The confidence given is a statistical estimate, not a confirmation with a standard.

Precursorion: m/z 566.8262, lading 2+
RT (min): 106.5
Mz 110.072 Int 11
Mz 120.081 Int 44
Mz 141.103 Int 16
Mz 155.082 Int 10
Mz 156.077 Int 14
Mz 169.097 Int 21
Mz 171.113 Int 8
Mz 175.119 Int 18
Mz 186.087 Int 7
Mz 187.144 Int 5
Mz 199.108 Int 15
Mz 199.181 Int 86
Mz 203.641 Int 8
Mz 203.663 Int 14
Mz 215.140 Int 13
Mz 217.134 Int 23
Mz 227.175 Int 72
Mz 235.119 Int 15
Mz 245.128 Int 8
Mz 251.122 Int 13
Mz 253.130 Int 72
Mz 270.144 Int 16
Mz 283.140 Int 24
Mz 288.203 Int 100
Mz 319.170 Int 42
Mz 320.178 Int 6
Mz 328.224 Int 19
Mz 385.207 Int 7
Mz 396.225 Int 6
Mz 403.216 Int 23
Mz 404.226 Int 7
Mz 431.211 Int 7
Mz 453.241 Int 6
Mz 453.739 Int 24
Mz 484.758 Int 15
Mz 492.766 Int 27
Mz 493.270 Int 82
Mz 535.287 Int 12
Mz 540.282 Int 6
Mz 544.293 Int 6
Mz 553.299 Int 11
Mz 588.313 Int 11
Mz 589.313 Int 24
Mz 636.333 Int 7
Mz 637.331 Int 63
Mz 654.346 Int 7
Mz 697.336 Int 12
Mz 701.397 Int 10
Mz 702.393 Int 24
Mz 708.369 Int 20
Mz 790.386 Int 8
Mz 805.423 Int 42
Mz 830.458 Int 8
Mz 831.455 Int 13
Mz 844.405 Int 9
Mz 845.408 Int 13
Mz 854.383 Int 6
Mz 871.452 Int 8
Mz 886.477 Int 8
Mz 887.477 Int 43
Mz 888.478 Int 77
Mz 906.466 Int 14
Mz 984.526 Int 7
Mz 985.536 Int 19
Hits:
1. LITPAPSSLPH	fairly high
PTMs: none; Molecular formula: C52H85N13O15; Monoisotopic mass: 1131.6288 Da; Precursor mass error: +8.0 ppm; Matched intensity: 40%; From protein: Sorbin and SH3 domain-containing protein 1 (SORBS1, Q9BX66); Location: 962-972; Neutral mass: 1131.638 Da; Peptide ends: one end was not made by the enzyme
Fragment assignments:
mz,ion
110.072,Imm-H
156.077,y1
199.181,a2
227.175,b2
235.119,y2-H2O
253.130,y2
270.144,internal TPA
319.170,y6++
328.224,b3
385.207,internal PSSL
403.216,y8++
453.739,y9++
540.282,y5
553.299,internal PAPSSL
637.331,y6
708.369,y7
805.423,y8
906.466,y9

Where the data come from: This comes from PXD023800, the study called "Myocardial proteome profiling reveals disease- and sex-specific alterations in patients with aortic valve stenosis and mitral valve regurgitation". The sample under study is from Homo sapiens. Sample details: run type: pooled QC; method: Q Exactive HF-X, label-free data-dependent acquisition, unfractionated. Digestion protease: trypsin. Method used for fragmentation: HCD.